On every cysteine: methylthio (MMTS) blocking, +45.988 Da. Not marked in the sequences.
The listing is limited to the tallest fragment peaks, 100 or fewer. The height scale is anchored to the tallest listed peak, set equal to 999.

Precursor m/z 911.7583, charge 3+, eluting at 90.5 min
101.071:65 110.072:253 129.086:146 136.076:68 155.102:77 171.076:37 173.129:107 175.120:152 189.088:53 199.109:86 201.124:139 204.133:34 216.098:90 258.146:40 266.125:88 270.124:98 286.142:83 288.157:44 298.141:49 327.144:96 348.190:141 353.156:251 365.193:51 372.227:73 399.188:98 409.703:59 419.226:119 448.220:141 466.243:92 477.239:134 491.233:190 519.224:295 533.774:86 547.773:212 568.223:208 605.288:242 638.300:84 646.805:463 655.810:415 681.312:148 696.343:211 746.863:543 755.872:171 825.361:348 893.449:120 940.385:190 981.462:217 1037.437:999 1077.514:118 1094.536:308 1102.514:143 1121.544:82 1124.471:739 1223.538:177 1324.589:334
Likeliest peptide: TNHIGHTGYLN[+0.9840]TVTVSPDGSLCASGGK
ID confidence: 98%
Alternatives: n/a
PTMs: deamidation on N11 | Monoisotopic mass: 2732.2534 Da | Share of listed intensity explained: 81% | Backbone bonds with an ion: 19 of 26 | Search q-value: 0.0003 | Protein match: Small ribosomal subunit protein RACK1 (RACK1, P63247) | Location: 186-212 | Protein's organism: Gallus gallus | Measured neutral mass: 2732.253 Da
Peak labels:
H immonium	110.072
Y immonium	136.076
TV-CO internal	173.129
TV internal	201.124
y2	204.133
b2	216.098
GSL internal	258.146
TVS internal	288.157
y4	348.190
b3	353.156
NHI internal	365.193
VSPD internal	399.188
b8 2+	409.703
y5	419.226
b4	466.243
b9 2+	491.233
y11 2+	519.224
b10 2+	547.773
y6	568.223
b11 2+	605.288
b12-H2O 2+	646.805
b12 2+	655.810
y7	681.312
b13-H2O 2+	696.343
b14-H2O 2+	746.863
b14 2+	755.872
y9	825.361
y10	940.385
b9	981.462
y11	1037.437
b10-NH3	1077.514
b10	1094.536
y12	1124.471
y13	1223.538
y14	1324.589

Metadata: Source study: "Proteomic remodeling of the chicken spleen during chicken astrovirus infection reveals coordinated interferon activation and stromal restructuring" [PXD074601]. The sample was prepared from Gallus gallus. Conditions of this sample: strain: specific-pathogen-free White Leghorn; material: spleen; time: 4 days post-infection. Proteins were proteolysed with trypsin. Spectra from Q Exactive.